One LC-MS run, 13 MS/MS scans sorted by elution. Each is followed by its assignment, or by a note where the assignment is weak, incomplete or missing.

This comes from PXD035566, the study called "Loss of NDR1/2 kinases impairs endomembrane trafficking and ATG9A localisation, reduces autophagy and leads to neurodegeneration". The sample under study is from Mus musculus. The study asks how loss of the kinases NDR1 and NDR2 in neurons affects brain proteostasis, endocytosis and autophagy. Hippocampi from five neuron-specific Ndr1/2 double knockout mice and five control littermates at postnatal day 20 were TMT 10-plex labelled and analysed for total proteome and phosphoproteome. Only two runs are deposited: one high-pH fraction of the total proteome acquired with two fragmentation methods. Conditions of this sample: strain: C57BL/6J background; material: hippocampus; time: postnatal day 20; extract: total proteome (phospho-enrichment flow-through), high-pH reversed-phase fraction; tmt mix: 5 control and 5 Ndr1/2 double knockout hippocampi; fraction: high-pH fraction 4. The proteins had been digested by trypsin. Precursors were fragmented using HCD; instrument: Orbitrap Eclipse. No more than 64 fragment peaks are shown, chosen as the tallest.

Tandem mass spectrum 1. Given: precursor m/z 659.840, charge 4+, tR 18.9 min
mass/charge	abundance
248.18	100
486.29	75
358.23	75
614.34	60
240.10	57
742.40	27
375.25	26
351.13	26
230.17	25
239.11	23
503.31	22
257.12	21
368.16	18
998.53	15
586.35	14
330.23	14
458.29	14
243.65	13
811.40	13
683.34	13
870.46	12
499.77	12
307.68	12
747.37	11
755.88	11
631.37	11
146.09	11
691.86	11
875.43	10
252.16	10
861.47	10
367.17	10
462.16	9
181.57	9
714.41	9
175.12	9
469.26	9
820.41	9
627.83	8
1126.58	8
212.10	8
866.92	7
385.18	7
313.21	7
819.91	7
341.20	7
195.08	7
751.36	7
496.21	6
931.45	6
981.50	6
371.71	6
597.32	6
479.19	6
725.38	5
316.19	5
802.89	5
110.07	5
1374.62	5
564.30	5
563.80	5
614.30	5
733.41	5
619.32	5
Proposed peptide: [+229.1629]-QQQQQQQQQQQHQQSNRAR selected as M+2, good
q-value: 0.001
Ion assignments:
486.29 b_2
358.23 b_1
614.34 b_3
742.40 b_4
230.17 tag ion
998.53 b_6
586.35 a_3
330.23 a_1
458.29 a_2
870.46 b_5
714.41 a_4
175.12 y_1
469.26 b_2-NH3
1126.58 b_7
385.18 int. QQQ
981.50 b_6-NH3
597.32 b_3-NH3
725.38 b_4-NH3
110.07 H immonium

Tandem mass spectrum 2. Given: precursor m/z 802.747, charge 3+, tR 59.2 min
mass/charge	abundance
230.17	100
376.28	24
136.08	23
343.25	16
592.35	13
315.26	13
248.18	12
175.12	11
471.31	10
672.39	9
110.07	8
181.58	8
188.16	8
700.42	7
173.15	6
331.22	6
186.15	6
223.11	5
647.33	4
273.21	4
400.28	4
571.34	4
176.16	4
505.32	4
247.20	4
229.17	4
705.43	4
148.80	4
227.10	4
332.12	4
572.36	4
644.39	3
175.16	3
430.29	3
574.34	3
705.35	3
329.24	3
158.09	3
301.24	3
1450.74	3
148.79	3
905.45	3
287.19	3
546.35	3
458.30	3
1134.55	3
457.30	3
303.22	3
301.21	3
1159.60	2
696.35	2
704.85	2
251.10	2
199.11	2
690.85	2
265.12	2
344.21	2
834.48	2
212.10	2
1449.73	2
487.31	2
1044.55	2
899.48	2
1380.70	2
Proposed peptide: [+229.1629]-TTRTPEEGGYSYEISEK[+229.1629] selected as M+1, firm
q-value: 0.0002
Ion assignments:
230.17 tag ion
376.28 y_1
136.08 Y immonium
592.35 y_3
672.39 b_4-NH3
331.22 b_1
571.34 b_3-NH3
505.32 y_2
705.43 y_4
574.34 y_3-H2O
705.35 b_11++ isotope
303.22 a_1
704.85 b_11++
344.21 y_4-H2O++
834.48 y_5
487.31 y_2-H2O
1044.55 b_7

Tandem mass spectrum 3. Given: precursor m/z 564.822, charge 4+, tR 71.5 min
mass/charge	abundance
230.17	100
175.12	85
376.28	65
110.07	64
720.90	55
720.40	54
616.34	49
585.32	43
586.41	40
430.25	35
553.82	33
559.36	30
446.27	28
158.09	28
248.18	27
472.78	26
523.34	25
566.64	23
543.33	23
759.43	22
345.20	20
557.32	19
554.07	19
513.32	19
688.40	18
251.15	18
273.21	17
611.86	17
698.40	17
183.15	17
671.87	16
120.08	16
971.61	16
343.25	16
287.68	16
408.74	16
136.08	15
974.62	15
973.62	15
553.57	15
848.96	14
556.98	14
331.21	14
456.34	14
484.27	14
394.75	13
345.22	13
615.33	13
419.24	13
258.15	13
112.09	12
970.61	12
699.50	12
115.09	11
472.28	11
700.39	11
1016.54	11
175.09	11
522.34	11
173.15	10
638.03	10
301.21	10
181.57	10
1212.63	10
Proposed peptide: [+229.1629]-DRTLTPLGREQAELTGLR selected as M+1, firm
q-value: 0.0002
Ion assignments:
230.17 tag ion
175.12 y_1
720.90 y_13++ isotope
720.40 y_13++
585.32 b_3-NH3
559.36 y_5
446.27 y_4
158.09 y_1-NH3
759.43 y_7
345.20 b_1
688.40 y_6
251.15 b_2++
611.86 b_9-NH3++
698.40 b_4-NH3
671.87 y_12++
408.74 b_5++
848.96 b_13++
484.27 b_2-NH3
345.22 y_3
615.33 y_11++
112.09 R-NH3 immonium
472.28 int. RTLT
1016.54 y_9
1212.63 y_11-NH3

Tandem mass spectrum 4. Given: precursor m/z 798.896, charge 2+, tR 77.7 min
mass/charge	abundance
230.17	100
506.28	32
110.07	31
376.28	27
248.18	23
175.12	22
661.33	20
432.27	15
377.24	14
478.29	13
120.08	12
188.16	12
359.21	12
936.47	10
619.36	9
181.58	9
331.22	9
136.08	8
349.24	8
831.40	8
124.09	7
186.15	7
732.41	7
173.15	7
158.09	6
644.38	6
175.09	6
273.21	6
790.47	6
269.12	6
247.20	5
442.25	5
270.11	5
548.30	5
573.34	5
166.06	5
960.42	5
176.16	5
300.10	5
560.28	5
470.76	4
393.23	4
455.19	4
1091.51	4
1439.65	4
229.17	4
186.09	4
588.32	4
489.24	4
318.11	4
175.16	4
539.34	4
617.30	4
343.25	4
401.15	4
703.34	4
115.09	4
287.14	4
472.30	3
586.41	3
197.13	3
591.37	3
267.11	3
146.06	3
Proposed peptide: [+229.1629]-FEIW[+15.9949]DTAGQER, fair
Ion assignments:
230.17 tag ion
506.28 b_2
175.12 y_1
661.33 y_6
377.24 b_1
478.29 a_2
120.08 F immonium
936.47 b_5
619.36 b_3
349.24 a_1
158.09 y_1-NH3
960.42 y_8-H2O
560.28 y_5
1091.51 y_9
489.24 y_4
287.14 y_2-NH3
591.37 a_3

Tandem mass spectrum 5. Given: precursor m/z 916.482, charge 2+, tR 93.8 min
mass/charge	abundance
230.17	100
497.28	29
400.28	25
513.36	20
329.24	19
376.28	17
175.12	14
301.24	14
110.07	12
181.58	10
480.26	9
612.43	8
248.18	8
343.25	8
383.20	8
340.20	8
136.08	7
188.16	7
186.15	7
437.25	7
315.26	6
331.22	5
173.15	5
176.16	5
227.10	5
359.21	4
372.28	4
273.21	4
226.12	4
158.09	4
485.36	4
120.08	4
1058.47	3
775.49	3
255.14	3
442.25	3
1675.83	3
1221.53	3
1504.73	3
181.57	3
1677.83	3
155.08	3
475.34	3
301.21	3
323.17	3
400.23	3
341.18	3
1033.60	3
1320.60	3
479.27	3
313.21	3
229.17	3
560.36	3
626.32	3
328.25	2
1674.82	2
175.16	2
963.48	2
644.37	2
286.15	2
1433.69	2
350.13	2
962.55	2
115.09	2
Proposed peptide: [+229.1629]-VALVYGQMN[+0.9840]EPPGAR, tentative; else [+229.1629]-VALVYGQ[+0.9840]MNEPPGAR, tentative
The doubt is over which residue is modified.
Ion assignments (top candidate):
230.17 tag ion
497.28 y_5
400.28 b_2
513.36 b_3
329.24 b_1
175.12 y_1
301.24 a_1
480.26 y_5-NH3
612.43 b_4
383.20 y_4-NH3
136.08 Y immonium
372.28 a_2
226.12 int. PGA
158.09 y_1-NH3
485.36 a_3
775.49 b_5
323.17 int. PPGA
400.23 y_4
626.32 y_6
286.15 y_3-NH3

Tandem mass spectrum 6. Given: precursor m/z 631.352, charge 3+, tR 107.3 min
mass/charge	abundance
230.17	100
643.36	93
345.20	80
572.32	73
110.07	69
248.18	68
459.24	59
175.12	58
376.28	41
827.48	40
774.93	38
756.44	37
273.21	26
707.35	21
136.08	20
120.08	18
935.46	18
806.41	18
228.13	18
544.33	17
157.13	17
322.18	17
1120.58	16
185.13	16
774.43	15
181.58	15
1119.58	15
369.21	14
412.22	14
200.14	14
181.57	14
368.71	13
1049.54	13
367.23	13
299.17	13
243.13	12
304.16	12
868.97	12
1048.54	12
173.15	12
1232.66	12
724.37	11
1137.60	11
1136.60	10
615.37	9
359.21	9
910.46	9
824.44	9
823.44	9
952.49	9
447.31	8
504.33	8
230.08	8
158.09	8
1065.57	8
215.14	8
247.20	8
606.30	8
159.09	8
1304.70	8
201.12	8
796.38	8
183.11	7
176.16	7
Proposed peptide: [+229.1629]-N[+0.9840]NIALALEVTYRER, firm
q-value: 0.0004
Ion assignments:
230.17 tag ion
643.36 b_4
345.20 b_1
572.32 b_3
459.24 b_2
175.12 y_1
827.48 b_6
756.44 b_5
707.35 y_5-NH3
136.08 Y immonium
935.46 y_7-NH3
806.41 y_6-NH3
228.13 int. NI
544.33 a_3
157.13 int. IA-CO
1120.58 y_9-NH3 isotope
185.13 int. IA
774.43 y_13++
1119.58 y_9-NH3
412.22 y_6++
200.14 int. NI-CO
1049.54 y_8-NH3 isotope
299.17 int. NIA
243.13 int. LE
304.16 y_2
1048.54 y_8-NH3
1232.66 y_10-NH3
724.37 y_5
1137.60 y_9 isotope
1136.60 y_9
615.37 a_4
824.44 y_6 isotope
823.44 y_6
952.49 y_7
158.09 y_1-NH3
1065.57 y_8
215.14 int. LE-CO
606.30 y_4-NH3
201.12 int. VT
183.11 int. VT-H2O

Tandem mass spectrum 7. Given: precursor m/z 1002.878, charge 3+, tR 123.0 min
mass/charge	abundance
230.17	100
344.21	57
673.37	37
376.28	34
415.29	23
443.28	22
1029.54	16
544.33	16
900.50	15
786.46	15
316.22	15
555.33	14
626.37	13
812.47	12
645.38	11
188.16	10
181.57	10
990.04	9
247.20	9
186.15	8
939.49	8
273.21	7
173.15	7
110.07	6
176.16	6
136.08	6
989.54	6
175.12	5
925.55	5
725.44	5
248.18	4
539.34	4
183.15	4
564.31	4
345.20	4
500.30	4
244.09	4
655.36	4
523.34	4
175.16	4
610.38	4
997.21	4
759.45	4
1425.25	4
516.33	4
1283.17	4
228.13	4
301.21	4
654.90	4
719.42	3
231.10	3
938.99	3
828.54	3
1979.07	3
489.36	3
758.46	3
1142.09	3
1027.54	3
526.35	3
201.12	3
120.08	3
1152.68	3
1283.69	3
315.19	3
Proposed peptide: no reliable match

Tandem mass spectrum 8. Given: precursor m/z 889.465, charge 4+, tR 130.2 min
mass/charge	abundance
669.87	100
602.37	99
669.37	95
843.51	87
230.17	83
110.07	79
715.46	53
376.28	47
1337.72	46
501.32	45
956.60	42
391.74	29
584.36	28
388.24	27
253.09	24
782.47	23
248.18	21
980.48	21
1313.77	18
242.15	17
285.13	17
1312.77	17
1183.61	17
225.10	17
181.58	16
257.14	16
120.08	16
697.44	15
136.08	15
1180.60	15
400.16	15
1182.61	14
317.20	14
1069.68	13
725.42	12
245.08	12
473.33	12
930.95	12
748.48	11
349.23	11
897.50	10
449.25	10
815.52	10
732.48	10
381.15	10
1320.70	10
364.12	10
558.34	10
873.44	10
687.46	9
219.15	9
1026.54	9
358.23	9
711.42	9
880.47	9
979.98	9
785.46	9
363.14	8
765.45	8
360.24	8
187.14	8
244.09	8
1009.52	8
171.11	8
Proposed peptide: [+229.1629]-SALTIQLIQN[+0.9840]HFVDEYDPTIEDSYRK[+229.1629], fair; else [+229.1629]-SALTIQLIQ[+0.9840]NHFVDEYDPTIEDSYRK[+229.1629], speculative
The doubt is over which residue is modified.
Ion assignments (top candidate):
669.87 y_9++ isotope
602.37 b_4
669.37 y_9++
843.51 b_6
230.17 tag ion
110.07 H immonium
715.46 b_5
376.28 y_1
1337.72 y_9
501.32 b_3
956.60 b_7
391.74 y_4++
584.36 b_4-H2O
388.24 b_2
253.09 int. N[+0.9840]H
782.47 y_4
1313.77 b_10 isotope
242.15 int. IQ
285.13 int. HF
1312.77 b_10
225.10 int. N[+0.9840]H-CO
257.14 int. HF-CO
120.08 F immonium
697.44 b_5-H2O
136.08 Y immonium
400.16 int. N[+0.9840]HF
317.20 b_1
1069.68 b_8
725.42 b_11++
245.08 int. DE
473.33 a_3
897.50 y_5
449.25 y_5++
815.52 a_6
381.15 int. QN[+0.9840]H
1320.70 y_9-NH3
687.46 a_5
1026.54 y_6
880.47 y_5-NH3
979.98 y_14++
765.45 y_4-NH3
360.24 a_2
244.09 int. QN[+0.9840]
1009.52 y_6-NH3

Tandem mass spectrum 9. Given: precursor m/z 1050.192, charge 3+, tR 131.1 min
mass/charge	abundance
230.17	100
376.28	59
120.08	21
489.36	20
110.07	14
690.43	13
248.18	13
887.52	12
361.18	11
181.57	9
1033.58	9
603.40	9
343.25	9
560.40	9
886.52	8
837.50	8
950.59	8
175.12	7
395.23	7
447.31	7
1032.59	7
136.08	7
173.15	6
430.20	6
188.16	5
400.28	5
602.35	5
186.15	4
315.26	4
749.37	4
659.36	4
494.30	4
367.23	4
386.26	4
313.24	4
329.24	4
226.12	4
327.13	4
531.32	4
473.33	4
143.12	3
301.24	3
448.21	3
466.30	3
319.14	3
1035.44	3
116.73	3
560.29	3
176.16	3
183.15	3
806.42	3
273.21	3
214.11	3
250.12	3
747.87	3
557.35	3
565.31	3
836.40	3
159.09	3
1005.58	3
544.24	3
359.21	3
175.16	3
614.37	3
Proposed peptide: [+229.1629]-VAMAPDGNGGLYC[+57.0215]ALADHQILEDMK[+229.1629] selected as M+1, speculative; else [+229.1629]-VAMAPDGN[+0.9840]GGLYC[+57.0215]ALADHQILEDMK[+229.1629], speculative
The 1 Da shift has two readings: isotope or deamidation.
Ion assignments (top candidate):
230.17 tag ion
376.28 y_1
110.07 H immonium
136.08 Y immonium
400.28 b_2
602.35 b_4
329.24 b_1
531.32 b_3
301.24 a_1

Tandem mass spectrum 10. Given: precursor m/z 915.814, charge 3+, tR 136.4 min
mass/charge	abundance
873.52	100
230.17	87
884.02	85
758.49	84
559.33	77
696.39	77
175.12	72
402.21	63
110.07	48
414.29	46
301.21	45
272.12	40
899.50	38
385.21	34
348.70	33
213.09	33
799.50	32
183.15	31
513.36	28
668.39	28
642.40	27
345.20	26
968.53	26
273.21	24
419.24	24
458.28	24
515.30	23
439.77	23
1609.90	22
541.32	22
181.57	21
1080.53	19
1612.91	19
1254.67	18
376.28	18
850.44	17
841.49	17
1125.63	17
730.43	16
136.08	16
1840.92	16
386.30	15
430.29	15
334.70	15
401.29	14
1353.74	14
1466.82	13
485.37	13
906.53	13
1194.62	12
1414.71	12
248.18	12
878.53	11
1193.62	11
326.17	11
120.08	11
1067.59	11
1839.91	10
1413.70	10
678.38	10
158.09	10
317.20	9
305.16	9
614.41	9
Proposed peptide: [+229.1629]-DITHPIPDLTGYITEGQIYVDR, good
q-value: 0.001
Ion assignments:
230.17 tag ion
559.33 b_3
696.39 b_4
175.12 y_1
110.07 H immonium
348.70 b_4++
668.39 a_4
345.20 b_1
458.28 b_2
541.32 b_3-H2O
1080.53 y_9
850.44 y_7
136.08 Y immonium
1840.92 y_16 isotope
430.29 a_2
906.53 b_6
1194.62 y_10 isotope
1414.71 y_12 isotope
878.53 a_6
1193.62 y_10
326.17 int. IPD
1839.91 y_16
1413.70 y_12
678.38 b_4-H2O
158.09 y_1-NH3
317.20 a_1

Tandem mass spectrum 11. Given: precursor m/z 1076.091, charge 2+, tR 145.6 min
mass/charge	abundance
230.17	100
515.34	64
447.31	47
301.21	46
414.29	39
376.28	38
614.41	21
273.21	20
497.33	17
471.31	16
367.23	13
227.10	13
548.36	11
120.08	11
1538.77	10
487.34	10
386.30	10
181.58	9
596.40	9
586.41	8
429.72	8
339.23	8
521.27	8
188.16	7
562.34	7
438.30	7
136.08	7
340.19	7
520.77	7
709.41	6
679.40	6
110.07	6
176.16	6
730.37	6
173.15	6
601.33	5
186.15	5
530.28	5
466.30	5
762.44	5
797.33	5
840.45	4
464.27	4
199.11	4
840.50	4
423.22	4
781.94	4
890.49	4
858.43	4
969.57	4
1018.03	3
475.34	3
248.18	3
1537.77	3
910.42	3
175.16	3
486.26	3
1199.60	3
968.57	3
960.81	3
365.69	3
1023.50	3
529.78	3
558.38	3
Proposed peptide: [+229.1629]-ALTVPELTQQ[+0.9840]MFDAK[+229.1629], tentative; else [+229.1629]-ALTVPELTQ[+0.9840]QMFDAK[+229.1629], tentative
The doubt is over which residue is modified.
Ion assignments (top candidate):
230.17 tag ion
515.34 b_3
447.31 y_2
301.21 b_1
414.29 b_2
376.28 y_1
614.41 b_4
273.21 a_1
497.33 b_3-H2O
227.10 int. PE
120.08 F immonium
487.34 a_3
386.30 a_2
596.40 b_4-H2O
586.41 a_4
562.34 y_3
340.19 int. PEL
709.41 y_4
840.45 y_5
199.11 int. PE-CO
840.50 b_6
1537.77 y_11

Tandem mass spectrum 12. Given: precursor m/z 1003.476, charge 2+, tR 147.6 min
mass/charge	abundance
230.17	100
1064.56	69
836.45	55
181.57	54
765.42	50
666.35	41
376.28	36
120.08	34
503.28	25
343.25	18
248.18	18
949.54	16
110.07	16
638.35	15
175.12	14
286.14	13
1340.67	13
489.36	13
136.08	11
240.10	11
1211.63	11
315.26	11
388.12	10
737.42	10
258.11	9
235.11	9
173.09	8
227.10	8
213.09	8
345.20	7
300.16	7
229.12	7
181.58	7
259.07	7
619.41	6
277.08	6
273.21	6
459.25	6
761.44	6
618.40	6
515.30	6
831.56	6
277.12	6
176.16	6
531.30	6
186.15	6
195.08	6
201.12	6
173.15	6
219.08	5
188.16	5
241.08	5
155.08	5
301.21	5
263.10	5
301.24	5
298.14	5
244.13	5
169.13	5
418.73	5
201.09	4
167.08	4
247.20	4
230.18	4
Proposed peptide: [+229.1629]-LC[+57.0215]YVALDFEQEM[+15.9949]ATA, firm
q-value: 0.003
Ion assignments:
230.17 tag ion
1064.56 b_7
836.45 b_5
765.42 b_4
666.35 b_3
120.08 F immonium
503.28 b_2
343.25 b_1
949.54 b_6
638.35 a_3
1340.67 b_9
136.08 Y immonium
240.10 int. EQ-H2O
1211.63 b_8
315.26 a_1
737.42 a_4
258.11 int. EQ
235.11 int. DF-CO
173.09 y_2-H2O
300.16 int. ALD
229.12 int. LD
259.07 int. EM[+15.9949]-H2O
277.08 int. EM[+15.9949]
277.12 int. FE
201.12 int. LD-CO
219.08 int. M[+15.9949]A
263.10 int. DF
244.13 y_3-H2O

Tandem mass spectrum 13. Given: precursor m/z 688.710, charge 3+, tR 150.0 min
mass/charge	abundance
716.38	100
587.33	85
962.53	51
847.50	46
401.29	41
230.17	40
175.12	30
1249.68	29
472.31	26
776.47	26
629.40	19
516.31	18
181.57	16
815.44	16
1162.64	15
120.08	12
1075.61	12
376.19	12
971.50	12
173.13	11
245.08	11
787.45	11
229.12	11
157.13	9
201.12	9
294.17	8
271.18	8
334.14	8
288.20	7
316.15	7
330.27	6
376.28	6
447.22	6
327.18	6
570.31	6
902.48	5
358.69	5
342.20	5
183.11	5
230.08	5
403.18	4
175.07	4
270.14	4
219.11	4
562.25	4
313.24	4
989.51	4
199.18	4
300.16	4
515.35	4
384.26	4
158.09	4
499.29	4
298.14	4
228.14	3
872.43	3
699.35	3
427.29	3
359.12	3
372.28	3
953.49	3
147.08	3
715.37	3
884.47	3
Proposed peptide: [+229.1629]-KNDEVSSLDAFLDLIR, tentative; else K[+229.1629]NDEVSSLDAFLDLIR, tentative
The doubt is over which residue is modified.
Ion assignments (top candidate):
716.38 b_4
587.33 b_3
962.53 y_8
847.50 y_7
401.29 y_3
230.17 tag ion
175.12 y_1
1249.68 y_11
472.31 b_2
776.47 y_6
629.40 y_5
516.31 y_4
815.44 b_5
1162.64 y_10
120.08 F immonium
1075.61 y_9
376.19 int. FLD
971.50 b_7-H2O
173.13 int. SL-CO
245.08 int. DE
787.45 a_5
229.12 int. EV
201.12 int. SL
294.17 b_3++
271.18 y_2-NH3
334.14 int. DAF
288.20 y_2
316.15 int. EVS
330.27 a_1
447.22 int. LDAF
570.31 b_3-NH3
902.48 b_6
358.69 b_4++
342.20 int. LDL
183.11 int. SL-H2O
230.08 int. ND
403.18 int. EVSS
175.07 int. SS
219.11 int. AF
989.51 b_7
300.16 int. LDA
384.26 y_3-NH3
158.09 y_1-NH3
499.29 y_4-NH3
298.14 int. EVS-H2O
228.14 b_2-NH3++
699.35 b_4-NH3
359.12 int. NDE
147.08 int. SS-CO
884.47 b_6-H2O